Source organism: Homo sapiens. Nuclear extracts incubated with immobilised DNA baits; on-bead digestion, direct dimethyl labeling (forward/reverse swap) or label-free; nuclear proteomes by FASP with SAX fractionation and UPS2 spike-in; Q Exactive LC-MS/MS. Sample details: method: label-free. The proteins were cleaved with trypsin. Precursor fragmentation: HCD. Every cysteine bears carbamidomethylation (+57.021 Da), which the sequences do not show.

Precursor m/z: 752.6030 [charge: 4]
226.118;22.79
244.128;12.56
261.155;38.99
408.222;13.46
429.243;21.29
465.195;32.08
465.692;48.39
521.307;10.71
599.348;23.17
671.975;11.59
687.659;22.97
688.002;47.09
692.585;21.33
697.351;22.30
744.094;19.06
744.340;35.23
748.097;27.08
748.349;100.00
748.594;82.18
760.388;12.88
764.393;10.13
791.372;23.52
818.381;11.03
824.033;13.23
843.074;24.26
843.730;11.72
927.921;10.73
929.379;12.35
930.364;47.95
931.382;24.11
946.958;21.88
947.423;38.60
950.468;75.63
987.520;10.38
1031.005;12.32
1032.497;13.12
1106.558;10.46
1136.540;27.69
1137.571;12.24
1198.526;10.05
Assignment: QDTHGVGHDPAKEFTNHWWNELFNK (0.90)
Modified residues: none
Formula: C136H187N39O40
Calculated mass: 3006.3798 Da
Matched intensity: 59%
Cleavages seen: 9 of 24
Species: Homo sapiens
Observed mass: 3006.383 Da
Stretches of unproven order: Q1-D9, P10-A11, K12-E13, F14-H17, N20-E21, N24-K25
Peak identities: 244.128 = y2-NH3, 261.155 = y2, 408.222 = y3, 465.195 = b9-H2O^2+, 465.692 = b9-NH3^2+, 521.307 = y4, 687.659 = y16^3+, 748.097 = p-H2O^4+, 748.349 = p-NH3^4+, 748.594 = p-NH3^4+ 13C, 764.393 = y6, 818.381 = y12^2+, 927.921 = b17-NH3^2+, 929.379 = b9-H2O, 930.364 = b9-NH3, 946.958 = y14^2+, 950.468 = y7, 1031.005 = y16^2+, 1136.540 = y8